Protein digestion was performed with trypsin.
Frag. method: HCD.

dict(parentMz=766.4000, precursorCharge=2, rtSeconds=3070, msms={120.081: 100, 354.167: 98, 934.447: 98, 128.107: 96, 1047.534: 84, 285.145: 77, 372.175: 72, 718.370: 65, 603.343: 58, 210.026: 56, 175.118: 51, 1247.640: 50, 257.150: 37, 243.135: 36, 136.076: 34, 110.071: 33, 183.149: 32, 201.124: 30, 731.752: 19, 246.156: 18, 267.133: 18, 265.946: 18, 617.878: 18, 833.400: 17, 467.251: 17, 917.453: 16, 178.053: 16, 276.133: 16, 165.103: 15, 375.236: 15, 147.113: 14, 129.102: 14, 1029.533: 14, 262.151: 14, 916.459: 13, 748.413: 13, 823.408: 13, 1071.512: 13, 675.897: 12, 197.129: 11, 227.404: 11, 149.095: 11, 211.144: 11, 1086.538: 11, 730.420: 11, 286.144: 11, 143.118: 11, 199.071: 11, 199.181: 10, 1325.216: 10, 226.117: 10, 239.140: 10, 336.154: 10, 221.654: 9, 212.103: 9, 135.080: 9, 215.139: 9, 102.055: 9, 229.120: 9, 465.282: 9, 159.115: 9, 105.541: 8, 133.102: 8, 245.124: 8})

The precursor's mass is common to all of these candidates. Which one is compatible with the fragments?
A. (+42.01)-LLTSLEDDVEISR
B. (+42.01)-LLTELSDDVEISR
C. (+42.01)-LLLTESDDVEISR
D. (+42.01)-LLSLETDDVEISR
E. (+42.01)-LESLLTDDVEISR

(+42.01)-LESLLTDDVEISR, choice E. Counting the matched b and y ions gives 6 for A, 6 for B, 6 for C, 7 for D and 11 for E.

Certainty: secure, 99%
Fragment ions: Imm-E 102.055 | a1 128.107 | y1 175.118 | LT-H2O internal 197.129 | SL internal 201.124 | LT internal 215.139 | VE internal 229.120 | EI internal 243.135 | y2-NH3 245.124 | a2 257.150 | y2 262.151 | b2-H2O 267.133 | b2 285.145 | b3-H2O 354.167 | b3 372.175 | y3 375.236 | b4-H2O 467.251 | y5 603.343 | y6 718.370 | y7 833.400 | y8 934.447 | y9-H2O 1029.533 | y9 1047.534 | y11 1247.640